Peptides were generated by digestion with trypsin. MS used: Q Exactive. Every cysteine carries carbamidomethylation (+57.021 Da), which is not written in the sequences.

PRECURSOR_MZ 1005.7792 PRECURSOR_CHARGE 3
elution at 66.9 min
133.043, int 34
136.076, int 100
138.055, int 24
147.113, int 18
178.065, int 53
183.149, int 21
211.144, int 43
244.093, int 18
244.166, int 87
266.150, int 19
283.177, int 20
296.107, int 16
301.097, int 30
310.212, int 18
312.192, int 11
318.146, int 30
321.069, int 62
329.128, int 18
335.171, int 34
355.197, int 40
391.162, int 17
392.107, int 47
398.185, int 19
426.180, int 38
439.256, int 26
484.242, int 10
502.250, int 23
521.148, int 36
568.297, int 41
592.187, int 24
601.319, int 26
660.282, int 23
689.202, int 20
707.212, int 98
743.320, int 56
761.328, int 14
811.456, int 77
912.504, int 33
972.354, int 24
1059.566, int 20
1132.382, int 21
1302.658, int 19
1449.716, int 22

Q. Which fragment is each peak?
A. y1 (147.113); y2 (244.166); y4 (502.250); y5 (601.319); y7 (811.456); y8 (912.504); y9 (1059.566); y11 (1302.658); y12 (1449.716); b2 (321.069); b3 (392.107); b4 (521.148); b5 (592.187); b6 (707.212); b9 (972.354); b10 (1132.382); y3-H2O (355.197); y4-H2O (484.242); b6-H2O (689.202); a1 (133.043); internal PL-CO (183.149); internal PL (211.144); internal DQ (244.093); internal PPA (266.150); internal PLV (310.212); internal TPL (312.192); internal PAC (329.128); internal FDQ (391.162); internal PPAC (426.180); internal PLVE (439.256); internal PLVEE (568.297); internal PPACYA (660.282); Y immonium (136.076)

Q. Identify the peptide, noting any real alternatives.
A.
- CCAEADPPACYATVFDQFTPLVEEPK (confidence 99%)

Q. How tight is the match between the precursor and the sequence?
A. The theoretical value, m/z 1005.7785, yields a relative error of +0.7 ppm.

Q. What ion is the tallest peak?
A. m/z 136.076: Y immonium, the immonium ion of tyrosine.

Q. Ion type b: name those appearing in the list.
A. b2, b3, b4, b5, b6, b9 and b10.